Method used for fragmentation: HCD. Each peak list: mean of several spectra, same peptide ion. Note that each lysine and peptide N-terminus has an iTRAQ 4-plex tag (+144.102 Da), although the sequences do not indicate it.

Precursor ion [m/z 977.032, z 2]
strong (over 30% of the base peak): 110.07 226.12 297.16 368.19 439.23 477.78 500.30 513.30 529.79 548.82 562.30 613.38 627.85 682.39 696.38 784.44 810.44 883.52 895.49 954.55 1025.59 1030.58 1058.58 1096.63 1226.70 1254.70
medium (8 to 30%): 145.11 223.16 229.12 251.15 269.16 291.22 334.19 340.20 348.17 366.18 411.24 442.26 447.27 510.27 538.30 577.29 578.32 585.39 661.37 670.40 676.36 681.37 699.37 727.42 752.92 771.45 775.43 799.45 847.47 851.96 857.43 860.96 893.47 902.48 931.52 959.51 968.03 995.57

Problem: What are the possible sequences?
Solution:
1. DSPRYPVVPVHLDTTI (confidence 0.99)

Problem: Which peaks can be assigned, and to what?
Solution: 110.07 -> imm H | 145.11 -> cleaved tag | 223.16 -> internal HL-CO | 229.12 -> internal LD | 251.15 -> internal HL | 334.19 -> internal PVH | 366.18 -> internal HLD | 447.27 -> internal PVHL | 529.79 -> b8(2+) | 562.30 -> internal PVHLD | 578.32 -> b9(2+) | 627.85 -> b10(2+) | 696.38 -> b11(2+) | 699.37 -> y6 | 752.92 -> b12(2+) | 810.44 -> b13(2+) | 847.47 -> y15(2+) | 851.96 -> b14-H2O(2+) | 860.96 -> b14(2+) | 895.49 -> y8 | 902.48 -> b15-H2O(2+) | 931.52 -> a7 | 959.51 -> b7 | 968.03 -> p-H2O(2+) | 1030.58 -> a8 | 1058.58 -> b8 | 1226.70 -> a10 | 1254.70 -> b10